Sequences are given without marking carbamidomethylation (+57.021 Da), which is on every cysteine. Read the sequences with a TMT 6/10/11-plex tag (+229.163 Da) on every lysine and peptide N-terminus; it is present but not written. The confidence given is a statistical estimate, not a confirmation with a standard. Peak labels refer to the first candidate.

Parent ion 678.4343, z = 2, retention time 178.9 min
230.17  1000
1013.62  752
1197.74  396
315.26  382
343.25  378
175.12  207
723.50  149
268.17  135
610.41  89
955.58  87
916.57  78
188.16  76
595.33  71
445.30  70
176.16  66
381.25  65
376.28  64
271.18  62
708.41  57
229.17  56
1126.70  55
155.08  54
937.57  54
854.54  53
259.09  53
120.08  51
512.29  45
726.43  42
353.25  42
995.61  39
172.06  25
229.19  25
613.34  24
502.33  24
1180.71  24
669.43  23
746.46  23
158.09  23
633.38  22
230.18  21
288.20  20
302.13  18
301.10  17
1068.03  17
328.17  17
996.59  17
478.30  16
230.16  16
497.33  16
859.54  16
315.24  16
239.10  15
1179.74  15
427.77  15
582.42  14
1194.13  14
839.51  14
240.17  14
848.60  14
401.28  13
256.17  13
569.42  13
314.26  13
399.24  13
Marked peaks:
  155.08 int(PG)
  158.09 y1-NH3
  175.12 y1
  230.17 cleaved tag
  268.17 int(PGL)
  271.18 y2-NH3
  288.20 y2
  315.26 a1
  343.25 b1
  381.25 int(PGLL)
  401.28 y3
  497.33 b3
  502.33 y4
  512.29 int(PGLLM)
  582.42 a4
  610.41 b4
  613.34 int(PGLLMT)
  633.38 y5
  669.43 p-H2O++
  723.50 b5
  746.46 y6
  854.54 b6
  859.54 y7
  916.57 y8
  937.57 b7-H2O
  955.58 b7
  995.61 y9-H2O
  996.59 y9-NH3
  1013.62 y9
Top hit: LPGLLMTIIR (confidence 99%)
PTMs: only the fixed ones; Intensity explained: 73%; From protein: Coatomer subunit beta (COPB1, P53618); Residues: 55-64; Measured neutral mass: 1354.854 Da

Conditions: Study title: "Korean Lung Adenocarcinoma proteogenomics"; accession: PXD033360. Source organism: Homo sapiens. Experimental condition: material: lung tissue; clinical group: never-smoker lung adenocarcinoma without EGFR or ALK alteration; extract: tryptic peptides, high-pH reversed-phase fraction, global proteome; fraction: 17. enzyme=trypsin. Setup: Q Exactive, HCD.